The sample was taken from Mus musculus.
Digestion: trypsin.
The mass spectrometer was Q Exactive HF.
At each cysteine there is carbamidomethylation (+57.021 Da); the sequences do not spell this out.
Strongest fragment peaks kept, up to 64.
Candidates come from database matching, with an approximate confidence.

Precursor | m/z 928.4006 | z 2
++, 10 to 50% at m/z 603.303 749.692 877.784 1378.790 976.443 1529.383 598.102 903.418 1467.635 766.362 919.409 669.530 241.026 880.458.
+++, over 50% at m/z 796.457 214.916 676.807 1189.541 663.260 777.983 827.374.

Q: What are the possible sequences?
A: SDSVDYGQTHYYHQR
Probability correct: 99%

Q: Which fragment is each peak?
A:
603.303: y4
766.362: y5
903.418: y6
1189.541: y9
676.807: y10++
1467.635: y11
827.374: y13++